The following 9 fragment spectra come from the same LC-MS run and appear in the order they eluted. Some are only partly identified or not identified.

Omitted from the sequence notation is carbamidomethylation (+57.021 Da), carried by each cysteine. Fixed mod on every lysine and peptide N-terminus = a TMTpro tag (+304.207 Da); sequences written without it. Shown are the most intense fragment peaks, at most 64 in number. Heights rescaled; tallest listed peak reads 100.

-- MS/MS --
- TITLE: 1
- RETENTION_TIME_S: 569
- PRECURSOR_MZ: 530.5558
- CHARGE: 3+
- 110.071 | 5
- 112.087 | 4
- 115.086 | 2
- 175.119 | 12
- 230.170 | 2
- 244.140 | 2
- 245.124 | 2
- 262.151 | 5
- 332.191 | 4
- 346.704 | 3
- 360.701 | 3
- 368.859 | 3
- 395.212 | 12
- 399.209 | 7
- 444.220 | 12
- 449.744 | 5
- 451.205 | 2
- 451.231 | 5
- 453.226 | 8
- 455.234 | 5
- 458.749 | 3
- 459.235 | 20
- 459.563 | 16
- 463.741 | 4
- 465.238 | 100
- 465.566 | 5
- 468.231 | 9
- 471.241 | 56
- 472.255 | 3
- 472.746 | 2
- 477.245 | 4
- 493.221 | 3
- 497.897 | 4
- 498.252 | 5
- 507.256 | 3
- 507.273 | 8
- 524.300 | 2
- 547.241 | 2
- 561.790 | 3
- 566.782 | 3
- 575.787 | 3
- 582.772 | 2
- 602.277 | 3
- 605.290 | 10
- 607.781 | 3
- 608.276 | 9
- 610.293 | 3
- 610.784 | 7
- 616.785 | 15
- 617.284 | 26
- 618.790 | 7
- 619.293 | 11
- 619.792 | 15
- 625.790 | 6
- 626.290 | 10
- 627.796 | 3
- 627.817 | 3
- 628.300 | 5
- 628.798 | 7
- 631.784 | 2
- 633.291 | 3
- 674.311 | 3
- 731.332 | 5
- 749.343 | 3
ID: SDRGS[Phospho]HS[Phospho]HSR - highly likely, 85%; or S[Phospho]DRGSHS[Phospho]HSR - less likely, 15%
PTMs: phosphorylation on S5 and phosphorylation on S7
Formula: C50[13C]7H95N21[15N]2O26P2
Precursor mass error: -0.9 ppm
Share of listed intensity explained: 18%
Bonds covered: 6 of 9
Residues the ladder does not order: S1-D2, S5-S7
Explained peaks for the leading candidate: 110.071 [Imm-H]; 112.087 [Imm-R-17]; 175.119 [y1]; 244.140 [y2-18]; 245.124 [y2-17]; 262.151 [y2]; 332.191 [b3(2+)]; 360.701 [b4(2+)]; 395.212 [b5-98(2+)]; 399.209 [y3]; 463.741 [b6-98(2+)]; 468.231 [y4-98]; 497.897 [prec-98(3+)]; 507.273 [b2]; 547.241 [b7-98(2+)]; 605.290 [y5-98]

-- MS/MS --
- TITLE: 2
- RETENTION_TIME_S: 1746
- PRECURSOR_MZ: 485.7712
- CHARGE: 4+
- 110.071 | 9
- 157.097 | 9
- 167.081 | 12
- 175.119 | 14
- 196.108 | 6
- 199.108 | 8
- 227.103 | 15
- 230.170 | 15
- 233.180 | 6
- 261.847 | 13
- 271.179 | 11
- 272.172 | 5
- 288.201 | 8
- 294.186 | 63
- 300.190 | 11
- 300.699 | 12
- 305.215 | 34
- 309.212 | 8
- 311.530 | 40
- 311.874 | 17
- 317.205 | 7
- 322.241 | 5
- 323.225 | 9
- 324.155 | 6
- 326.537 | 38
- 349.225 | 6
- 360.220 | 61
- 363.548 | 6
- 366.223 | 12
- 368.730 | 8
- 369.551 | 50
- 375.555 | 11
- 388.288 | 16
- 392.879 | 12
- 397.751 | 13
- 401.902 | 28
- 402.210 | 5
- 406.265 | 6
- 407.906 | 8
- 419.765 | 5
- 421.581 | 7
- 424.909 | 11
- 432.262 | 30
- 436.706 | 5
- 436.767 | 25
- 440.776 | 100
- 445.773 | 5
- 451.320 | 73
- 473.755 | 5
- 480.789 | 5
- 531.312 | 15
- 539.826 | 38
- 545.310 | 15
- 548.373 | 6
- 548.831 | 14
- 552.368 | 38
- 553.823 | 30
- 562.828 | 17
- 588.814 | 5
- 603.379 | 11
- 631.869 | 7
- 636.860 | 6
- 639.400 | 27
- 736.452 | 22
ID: RRPPS[Phospho]PEPSTK - almost certain, 99%
PTMs: phosphorylation on S5
Formula: C69[13C]14H141N20[15N]4O26P
Precursor mass error: +1.0 ppm
Share of listed intensity explained: 40%
Bonds covered: 6 of 10
Residues the ladder does not order: R1-R2, S5-E7
Explained peaks: 271.179 [b4(3+)]; 300.699 [b2-17(2+)]; 305.215 [tag ion]; 309.212 [b2(2+)]; 324.155 [int PEP]; 349.225 [b3-17(2+)]; 360.220 [y4-17(2+)]; 368.730 [y4(2+)]; 397.751 [b4-17(2+)]; 402.210 [b7(3+)]; 406.265 [b4(2+)]; 440.776 [b5-98(2+)]; 451.320 [y1]; 552.368 [y2]; 553.823 [b7-98(2+)]; 639.400 [y3]; 736.452 [y4]

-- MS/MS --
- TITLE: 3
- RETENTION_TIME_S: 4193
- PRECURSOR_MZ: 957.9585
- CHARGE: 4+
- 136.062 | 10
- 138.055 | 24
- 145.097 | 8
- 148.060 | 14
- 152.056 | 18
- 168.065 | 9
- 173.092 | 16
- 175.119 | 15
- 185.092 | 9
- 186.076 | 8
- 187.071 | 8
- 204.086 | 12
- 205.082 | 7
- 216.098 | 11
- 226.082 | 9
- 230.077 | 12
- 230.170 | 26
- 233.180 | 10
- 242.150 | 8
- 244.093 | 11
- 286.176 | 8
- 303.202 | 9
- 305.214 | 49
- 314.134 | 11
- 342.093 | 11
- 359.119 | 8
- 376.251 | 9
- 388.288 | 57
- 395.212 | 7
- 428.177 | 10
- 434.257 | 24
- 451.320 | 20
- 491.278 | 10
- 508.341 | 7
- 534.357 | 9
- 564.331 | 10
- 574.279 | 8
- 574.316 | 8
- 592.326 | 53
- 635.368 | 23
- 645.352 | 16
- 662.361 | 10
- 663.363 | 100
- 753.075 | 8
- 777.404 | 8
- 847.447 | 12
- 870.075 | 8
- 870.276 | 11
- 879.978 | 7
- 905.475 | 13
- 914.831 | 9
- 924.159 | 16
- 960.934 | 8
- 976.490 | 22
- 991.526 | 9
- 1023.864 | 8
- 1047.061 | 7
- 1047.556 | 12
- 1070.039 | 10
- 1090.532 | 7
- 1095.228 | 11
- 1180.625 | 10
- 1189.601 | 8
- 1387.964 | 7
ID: EGTAPSENGETKAEEAQKTES[Phospho]VDNEGE - about even, 55%; or EGTAPSENGETKAEEAQKT[Phospho]ESVDNEGE - less likely, 35%
Explained peaks for the leading candidate: 148.060 [y1]; 187.071 [y2-18]; 205.082 [y2]; 305.214 [tag ion]; 314.134 [int PSE]; 359.119 [int DNE]; 428.177 [int PSEN]; 434.257 [b1]; 491.278 [b2]; 564.331 [a3]; 574.316 [b3-18]; 592.326 [b3]; 635.368 [a4]; 645.352 [b4-18]; 663.363 [b4]; 847.447 [b6]; 905.475 [b12(2+)]; 924.159 [b18(3+)]; 976.490 [b7]; 1070.039 [b15(2+)]; 1090.532 [b8]

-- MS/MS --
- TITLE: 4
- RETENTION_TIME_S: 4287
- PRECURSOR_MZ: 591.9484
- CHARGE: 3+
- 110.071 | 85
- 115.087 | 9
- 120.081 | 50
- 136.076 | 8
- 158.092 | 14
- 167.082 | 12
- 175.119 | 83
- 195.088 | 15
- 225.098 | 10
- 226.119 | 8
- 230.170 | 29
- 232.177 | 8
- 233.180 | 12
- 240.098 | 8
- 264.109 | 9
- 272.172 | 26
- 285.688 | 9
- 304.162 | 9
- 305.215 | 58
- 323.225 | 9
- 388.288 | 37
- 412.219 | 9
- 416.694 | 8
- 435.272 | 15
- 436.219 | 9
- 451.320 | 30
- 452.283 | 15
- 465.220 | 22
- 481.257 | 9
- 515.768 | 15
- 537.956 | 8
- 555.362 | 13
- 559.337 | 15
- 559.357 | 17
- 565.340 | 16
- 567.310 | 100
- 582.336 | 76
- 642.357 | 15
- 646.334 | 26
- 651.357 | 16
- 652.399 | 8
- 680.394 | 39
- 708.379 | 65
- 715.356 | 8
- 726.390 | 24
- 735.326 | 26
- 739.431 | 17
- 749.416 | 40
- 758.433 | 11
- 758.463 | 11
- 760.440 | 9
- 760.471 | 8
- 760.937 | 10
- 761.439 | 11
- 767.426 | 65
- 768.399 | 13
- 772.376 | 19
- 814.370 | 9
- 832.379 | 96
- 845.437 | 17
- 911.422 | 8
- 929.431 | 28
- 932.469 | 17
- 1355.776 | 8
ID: FDLSHGS[Phospho]PQM[Oxidation]VR - almost certain, 99%
PTMs: phosphorylation on S7 and oxidation on M10
Formula: C67[13C]7H118N19[15N]2O25PS
Precursor mass error: -0.4 ppm
Share of listed intensity explained: 48%
Bonds covered: 7 of 11
Residues the ladder does not order: H5-G6, P8-V11
Explained peaks: 110.071 [Imm-H]; 120.081 [Imm-F]; 158.092 [y1-17]; 175.119 [y1]; 305.215 [tag ion]; 452.283 [b1]; 481.257 [b6(2+)]; 515.768 [b7-98(2+)]; 567.310 [b2]; 582.336 [y5-64]; 646.334 [y5]; 652.399 [a3]; 680.394 [b3]; 715.356 [y6-98]; 739.431 [a4]; 749.416 [b4-18]; 767.426 [b4]; 772.376 [y7-98]

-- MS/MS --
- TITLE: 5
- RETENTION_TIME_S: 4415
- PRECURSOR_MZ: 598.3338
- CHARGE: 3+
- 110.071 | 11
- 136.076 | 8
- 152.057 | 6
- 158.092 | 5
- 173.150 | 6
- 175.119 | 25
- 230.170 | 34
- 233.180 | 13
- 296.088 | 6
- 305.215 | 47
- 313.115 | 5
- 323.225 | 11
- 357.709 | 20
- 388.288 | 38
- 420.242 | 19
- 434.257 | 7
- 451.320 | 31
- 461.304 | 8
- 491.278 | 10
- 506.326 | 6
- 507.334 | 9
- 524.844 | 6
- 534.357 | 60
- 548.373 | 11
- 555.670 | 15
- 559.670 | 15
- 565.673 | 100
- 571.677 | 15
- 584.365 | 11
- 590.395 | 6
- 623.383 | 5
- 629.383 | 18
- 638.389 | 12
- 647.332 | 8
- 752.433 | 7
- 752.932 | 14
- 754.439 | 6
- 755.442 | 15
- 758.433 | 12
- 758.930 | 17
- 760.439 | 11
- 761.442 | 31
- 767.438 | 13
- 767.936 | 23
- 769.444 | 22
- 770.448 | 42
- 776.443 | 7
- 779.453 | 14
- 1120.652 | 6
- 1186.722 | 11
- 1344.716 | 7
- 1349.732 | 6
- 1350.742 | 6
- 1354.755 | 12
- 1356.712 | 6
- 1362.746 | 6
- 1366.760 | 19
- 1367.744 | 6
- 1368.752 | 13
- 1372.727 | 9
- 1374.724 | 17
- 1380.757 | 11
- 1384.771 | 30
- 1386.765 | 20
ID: DASS[Phospho]LTNLKR - about even, 55%; or DAS[Phospho]SLTNLKR - less likely, 30%
Explained peaks for the leading candidate: 158.092 [y1-17]; 175.119 [y1]; 305.215 [tag ion]; 420.242 [b1]; 491.278 [b2]; 524.844 [y6(2+)]; 565.673 [prec-98(3+)]; 590.395 [y2-17]; 638.389 [y9-98(2+)]; 647.332 [b4-98]; 1356.712 [y9-17]

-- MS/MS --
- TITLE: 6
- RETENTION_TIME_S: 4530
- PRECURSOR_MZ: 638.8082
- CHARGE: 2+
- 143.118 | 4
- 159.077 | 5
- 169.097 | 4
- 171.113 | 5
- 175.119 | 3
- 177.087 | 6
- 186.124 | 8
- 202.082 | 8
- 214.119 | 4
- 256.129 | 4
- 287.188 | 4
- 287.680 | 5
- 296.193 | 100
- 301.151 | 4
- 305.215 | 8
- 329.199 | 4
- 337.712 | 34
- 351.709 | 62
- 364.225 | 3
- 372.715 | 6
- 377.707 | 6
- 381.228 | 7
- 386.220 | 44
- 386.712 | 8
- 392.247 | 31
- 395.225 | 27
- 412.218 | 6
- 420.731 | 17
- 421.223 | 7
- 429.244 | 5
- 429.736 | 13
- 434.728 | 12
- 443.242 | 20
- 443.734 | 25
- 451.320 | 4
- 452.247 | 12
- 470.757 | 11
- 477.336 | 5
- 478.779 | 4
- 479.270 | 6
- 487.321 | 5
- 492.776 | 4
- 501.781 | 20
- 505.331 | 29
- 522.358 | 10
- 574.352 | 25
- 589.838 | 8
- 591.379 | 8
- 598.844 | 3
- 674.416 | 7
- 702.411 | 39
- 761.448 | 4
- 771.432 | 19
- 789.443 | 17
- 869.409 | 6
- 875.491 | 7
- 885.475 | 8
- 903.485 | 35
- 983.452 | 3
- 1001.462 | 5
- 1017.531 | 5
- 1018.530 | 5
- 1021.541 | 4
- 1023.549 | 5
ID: SLS[Phospho]QSNVAS - almost certain, 99%
PTMs: phosphorylation on S3
Formula: C43[13C]7H87N12[15N]2O22P
Precursor mass error: -1.1 ppm
Share of listed intensity explained: 27%
Bonds covered: 4 of 8
Residues the ladder does not order: S3-N6, A8-S9
Explained peaks: 159.077 [y2-18]; 177.087 [y2]; 301.151 [int SNV]; 305.215 [tag ion]; 392.247 [b1]; 477.336 [a2]; 487.321 [b2-18]; 505.331 [b2]; 574.352 [b3-98]; 702.411 [b4-98]; 789.443 [b5-98]; 869.409 [b5-18]; 903.485 [b6-98]; 983.452 [b6-18]; 1001.462 [b6]

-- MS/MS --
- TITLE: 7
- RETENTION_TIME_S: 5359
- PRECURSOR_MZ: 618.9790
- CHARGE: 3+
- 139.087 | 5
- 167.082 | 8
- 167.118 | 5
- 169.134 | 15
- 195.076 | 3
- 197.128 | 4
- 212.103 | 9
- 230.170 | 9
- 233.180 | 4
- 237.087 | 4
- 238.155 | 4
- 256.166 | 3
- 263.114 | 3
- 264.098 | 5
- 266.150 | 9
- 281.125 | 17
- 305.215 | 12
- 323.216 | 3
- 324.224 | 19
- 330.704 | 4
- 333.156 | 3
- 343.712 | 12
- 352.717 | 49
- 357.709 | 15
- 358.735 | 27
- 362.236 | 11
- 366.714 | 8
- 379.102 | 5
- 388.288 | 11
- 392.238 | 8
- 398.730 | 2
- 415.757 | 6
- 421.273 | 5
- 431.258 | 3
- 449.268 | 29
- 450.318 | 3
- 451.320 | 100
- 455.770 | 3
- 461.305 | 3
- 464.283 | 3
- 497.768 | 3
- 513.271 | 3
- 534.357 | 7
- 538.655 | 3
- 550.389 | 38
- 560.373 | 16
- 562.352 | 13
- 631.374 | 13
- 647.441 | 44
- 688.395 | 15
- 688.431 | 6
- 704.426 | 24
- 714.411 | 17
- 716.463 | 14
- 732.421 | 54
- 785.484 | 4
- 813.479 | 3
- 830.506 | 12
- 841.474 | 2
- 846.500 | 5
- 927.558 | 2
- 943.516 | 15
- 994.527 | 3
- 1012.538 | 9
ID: GSIS[Phospho]TPNS[Phospho]PVK - more likely than not, 75%; or GSIST[Phospho]PNS[Phospho]PVK - less likely, 25%
Explained peaks for the leading candidate: 169.134 [int PV-28]; 197.128 [int PV]; 212.103 [int PN]; 305.215 [tag ion]; 324.224 [y3(2+)]; 358.735 [y4-98(2+)]; 362.236 [b1]; 379.102 [int PNS[Phospho]]; 415.757 [y5-98(2+)]; 421.273 [a2]; 431.258 [b2-18]; 449.268 [b2]; 451.320 [y1]; 464.283 [y6-98(2+)]; 513.271 [y6(2+)]; 534.357 [a3]; 550.389 [y2]; 562.352 [b3]; 631.374 [b4-98]; 647.441 [y3]; 716.463 [y4-98]; 732.421 [b5-98]; 830.506 [y5-98]; 927.558 [y6-98]; 943.516 [b7-98]

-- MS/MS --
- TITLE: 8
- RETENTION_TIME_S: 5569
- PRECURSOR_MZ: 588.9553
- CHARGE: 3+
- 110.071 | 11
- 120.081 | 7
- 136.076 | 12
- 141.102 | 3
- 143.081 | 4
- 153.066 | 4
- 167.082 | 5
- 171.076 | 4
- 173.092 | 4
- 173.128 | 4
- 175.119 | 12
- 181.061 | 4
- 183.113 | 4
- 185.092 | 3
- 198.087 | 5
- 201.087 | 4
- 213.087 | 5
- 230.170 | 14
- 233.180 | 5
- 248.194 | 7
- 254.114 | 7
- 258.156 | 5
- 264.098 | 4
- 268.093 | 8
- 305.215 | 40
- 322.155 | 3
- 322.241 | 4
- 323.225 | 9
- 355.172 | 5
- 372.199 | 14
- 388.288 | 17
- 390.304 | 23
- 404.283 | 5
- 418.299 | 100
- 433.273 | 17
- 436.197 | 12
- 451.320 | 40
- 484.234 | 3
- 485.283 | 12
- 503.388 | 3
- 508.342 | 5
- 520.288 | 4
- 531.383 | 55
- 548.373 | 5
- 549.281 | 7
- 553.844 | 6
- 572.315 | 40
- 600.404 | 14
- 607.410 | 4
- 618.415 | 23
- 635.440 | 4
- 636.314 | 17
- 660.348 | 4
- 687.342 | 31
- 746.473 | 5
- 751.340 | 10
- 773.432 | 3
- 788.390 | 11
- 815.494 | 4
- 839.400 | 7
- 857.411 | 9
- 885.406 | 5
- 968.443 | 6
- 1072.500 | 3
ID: ILSQS[Phospho]TDSLNM[Oxidation]R - more likely than not, 65%; or ILSQST[Phospho]DSLNM[Oxidation]R - less likely, 35%
Explained peaks for the leading candidate: 153.066 [y2-17(2+)]; 175.119 [y1]; 258.156 [y2-64]; 305.215 [tag ion]; 322.155 [y2]; 372.199 [y3-64]; 390.304 [a1]; 418.299 [b1]; 436.197 [y3]; 485.283 [y4-64]; 503.388 [a2]; 531.383 [b2]; 549.281 [y4]; 572.315 [y5-64]; 600.404 [b3-18]; 618.415 [b3]; 636.314 [y5]; 687.342 [y6-64]; 746.473 [b4]; 751.340 [y6]; 788.390 [y7-64]; 815.494 [b5-98]

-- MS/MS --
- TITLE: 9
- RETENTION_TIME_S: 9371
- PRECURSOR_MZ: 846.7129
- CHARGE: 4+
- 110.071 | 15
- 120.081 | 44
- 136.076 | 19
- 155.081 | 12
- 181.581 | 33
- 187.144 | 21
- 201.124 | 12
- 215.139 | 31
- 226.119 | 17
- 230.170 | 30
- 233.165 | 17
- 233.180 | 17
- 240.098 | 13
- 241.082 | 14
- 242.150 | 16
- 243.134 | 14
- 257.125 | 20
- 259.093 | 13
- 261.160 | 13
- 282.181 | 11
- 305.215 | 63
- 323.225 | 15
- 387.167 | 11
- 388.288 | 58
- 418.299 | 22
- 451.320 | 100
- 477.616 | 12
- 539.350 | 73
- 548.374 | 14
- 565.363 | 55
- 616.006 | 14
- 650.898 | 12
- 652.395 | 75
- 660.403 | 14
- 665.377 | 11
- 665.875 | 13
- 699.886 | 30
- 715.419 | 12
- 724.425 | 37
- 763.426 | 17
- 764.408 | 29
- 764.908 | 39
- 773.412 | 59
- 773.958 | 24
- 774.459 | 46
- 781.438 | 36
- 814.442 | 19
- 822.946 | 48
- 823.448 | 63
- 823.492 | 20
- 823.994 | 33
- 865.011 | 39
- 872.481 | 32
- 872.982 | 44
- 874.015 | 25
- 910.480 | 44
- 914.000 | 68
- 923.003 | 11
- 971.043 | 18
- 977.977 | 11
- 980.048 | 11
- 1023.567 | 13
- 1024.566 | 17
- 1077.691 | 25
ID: IKTGS[Phospho]PGSEVVTLQQFLEESNK - highly likely, 85%; or IKT[Phospho]GSPGSEVVTLQQFLEESNK - less likely, 10%
PTMs: phosphorylation on S5
Formula: C128[13C]21H247N30[15N]6O49P
Precursor mass error: +0.5 ppm
Share of listed intensity explained: 72%
Bonds covered: 12 of 21
Residues the ladder does not order: K2-G7, S8-E9, L13-F16
Explained peaks for the leading candidate: 120.081 [Imm-F]; 155.081 [int PG]; 187.144 [int TL-28]; 201.124 [int VT]; 215.139 [int TL]; 233.165 [int FL-28]; 241.082 [int EE-18]; 242.150 [int LQ]; 243.134 [int LE]; 257.125 [int QQ]; 259.093 [int EE]; 261.160 [int FL]; 305.215 [tag ion]; 418.299 [b1]; 451.320 [y1]; 539.350 [b5-98(2+)]; 565.363 [y2]; 652.395 [y3]; 665.377 [b7(2+)]; 665.875 [b7(2+) M+1]; 699.886 [b8-18(2+)]; 724.425 [b9-98(2+)]; 763.426 [y4-18]; 764.408 [y4-17]; 773.412 [b9(2+)]; 773.958 [b10-98(2+)]; 781.438 [y4]; 822.946 [b10(2+)]; 823.448 [b10(2+) M+1]; 823.492 [b11-98(2+)]; 823.994 [b11-98(2+) M+1]; 872.481 [b11(2+)]; 872.982 [b11(2+) M+1]; 874.015 [b12-98(2+)]; 910.480 [y5]; 914.000 [b12-18(2+)]; 923.003 [b12(2+)]; 971.043 [b13-17(2+)]; 1023.567 [y6]; 1077.691 [b5-98]

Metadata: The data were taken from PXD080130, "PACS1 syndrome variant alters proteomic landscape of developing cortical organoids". The sample material stems from Homo sapiens. The digest was prepared with trypsin. The spectra come from Orbitrap Fusion Lumos, and fragmentation was by HCD.